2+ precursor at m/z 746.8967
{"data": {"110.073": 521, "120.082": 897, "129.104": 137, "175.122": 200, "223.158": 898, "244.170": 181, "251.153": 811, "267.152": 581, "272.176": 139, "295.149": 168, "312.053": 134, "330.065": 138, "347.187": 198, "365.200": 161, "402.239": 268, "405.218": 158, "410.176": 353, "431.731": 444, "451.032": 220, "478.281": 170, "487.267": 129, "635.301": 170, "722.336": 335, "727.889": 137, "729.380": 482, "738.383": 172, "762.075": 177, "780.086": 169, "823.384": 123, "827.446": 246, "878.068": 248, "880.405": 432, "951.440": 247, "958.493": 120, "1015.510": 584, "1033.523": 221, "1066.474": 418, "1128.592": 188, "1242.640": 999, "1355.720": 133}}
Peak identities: 175.122 y1 +R; 272.176 y2 +P; 827.446 y9; 958.493 y10 +M; 1015.510 y11 +G; 1128.592 y12 +I; 1242.640 y13 +N; 1355.720 y14 +I; 251.153 b2 +HI; 365.200 b3 +N; 478.281 b4 +I; 405.218 y9-H2O(2+); 347.187 b3-H2O; 223.158 a2; 738.383 parent-NH3(2+); 110.073 imm H
Best candidate: HINIGMGGPTSGVPR [very high, 99%]
Mods: none; Elemental formula: C63H105N21O19S; Error: +11.5 ppm; Share of listed intensity explained: 46%

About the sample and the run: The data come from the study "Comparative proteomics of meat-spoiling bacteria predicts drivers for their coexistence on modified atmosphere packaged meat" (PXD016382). The sample: material: bacterial cells; medium: meat simulation medium; time: exponential growth phase. For digestion, trypsin was used. Fragmentation by HCD; spectra measured on Q Exactive HF-X.